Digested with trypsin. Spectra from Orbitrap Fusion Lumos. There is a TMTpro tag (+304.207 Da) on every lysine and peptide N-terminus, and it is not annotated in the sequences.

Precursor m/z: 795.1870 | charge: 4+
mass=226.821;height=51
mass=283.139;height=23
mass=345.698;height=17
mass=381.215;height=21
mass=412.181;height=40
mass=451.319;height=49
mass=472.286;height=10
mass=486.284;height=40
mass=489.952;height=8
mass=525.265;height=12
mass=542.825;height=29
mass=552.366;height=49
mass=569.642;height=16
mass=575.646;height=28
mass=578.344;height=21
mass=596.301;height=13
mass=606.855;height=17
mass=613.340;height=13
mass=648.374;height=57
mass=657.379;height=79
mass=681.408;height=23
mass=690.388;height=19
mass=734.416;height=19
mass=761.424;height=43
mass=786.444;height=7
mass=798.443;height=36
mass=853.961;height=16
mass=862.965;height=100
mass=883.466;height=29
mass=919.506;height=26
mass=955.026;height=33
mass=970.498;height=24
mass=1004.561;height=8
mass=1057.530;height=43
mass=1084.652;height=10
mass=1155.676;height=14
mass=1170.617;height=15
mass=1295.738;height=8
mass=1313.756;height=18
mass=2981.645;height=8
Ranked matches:
#1 TFHAPLIAGTPGQELAVISSSDETK | 0.99
Elemental formula: C129[13C]14H231N31[15N]4O45 | Theoretical neutral mass: 3176.7214 Da | Error: -0.8 ppm | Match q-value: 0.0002 | Precursor neutral mass: 3176.719 Da | Order taken from the database: T1-H3, P5-L6, P11-G12, S21-D22
Peak labels:
283.139 → internal-PGQ
345.698 → b3++
381.215 → b4++
412.181 → internal-PGQE
451.319 → y1+
486.284 → b6++
525.265 → internal-PGQEL
542.825 → b7++
552.366 → y2+
578.344 → b8++
596.301 → internal-PGQELA
606.855 → b9++
648.374 → b10-H2O++
657.379 → b10++
681.408 → y3+
690.388 → b3+
734.416 → b12++
761.424 → b4+
798.443 → b13++
853.961 → b14-H2O++
862.965 → b14++
883.466 → y5+
919.506 → b15++
955.026 → b16++
970.498 → y6+
1004.561 → b17++
1057.530 → y7+
1084.652 → b7+
1155.676 → b8+
1170.617 → y8+
1295.738 → b10-H2O+
1313.756 → b10+